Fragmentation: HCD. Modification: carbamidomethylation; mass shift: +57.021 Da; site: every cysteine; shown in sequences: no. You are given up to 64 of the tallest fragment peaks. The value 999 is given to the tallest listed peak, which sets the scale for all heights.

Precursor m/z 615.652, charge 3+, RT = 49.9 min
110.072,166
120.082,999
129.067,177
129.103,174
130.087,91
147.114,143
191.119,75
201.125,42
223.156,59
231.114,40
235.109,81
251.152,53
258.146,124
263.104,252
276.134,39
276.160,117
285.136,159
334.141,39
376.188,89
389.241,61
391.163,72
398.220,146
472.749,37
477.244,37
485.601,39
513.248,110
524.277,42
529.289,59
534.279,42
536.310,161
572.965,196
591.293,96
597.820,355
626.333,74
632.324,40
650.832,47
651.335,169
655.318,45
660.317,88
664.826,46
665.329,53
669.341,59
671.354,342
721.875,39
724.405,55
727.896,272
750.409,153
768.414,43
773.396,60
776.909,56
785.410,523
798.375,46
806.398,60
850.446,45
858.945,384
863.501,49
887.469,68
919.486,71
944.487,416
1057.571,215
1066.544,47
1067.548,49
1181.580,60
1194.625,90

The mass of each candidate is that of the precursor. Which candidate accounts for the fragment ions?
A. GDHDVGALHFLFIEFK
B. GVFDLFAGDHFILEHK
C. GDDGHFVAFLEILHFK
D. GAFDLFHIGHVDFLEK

D
In terms of matched b and y ions, the counts are 4 for A, 2 for B, 1 for C and 19 for D.

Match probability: 0.99
Peaks accounted for: 110.072 -> H immonium, 120.082 -> F immonium, 129.067 -> b2, 129.103 -> y1-H2O, 130.087 -> y1-NH3, 147.114 -> y1, 223.156 -> int(HI-CO), 235.109 -> int(FD-CO), 251.152 -> int(HI), 258.146 -> y2-H2O, 263.104 -> int(FD), 276.134 -> b3, 276.160 -> y2, 285.136 -> int(FH), 334.141 -> int(AFD), 376.188 -> int(FDL), 389.241 -> y3, 391.163 -> b4, 398.220 -> int(LFH), 472.749 -> y8^2+, 513.248 -> int(DLFH), 529.289 -> y9^2+, 536.310 -> y4, 572.965 -> y14^3+, 597.820 -> y10^2+, 651.335 -> y5, 655.318 -> b12^2+, 671.354 -> y11^2+, 727.896 -> y12^2+, 750.409 -> y6, 858.945 -> y14^2+, 887.469 -> y7, 944.487 -> y8, 1057.571 -> y9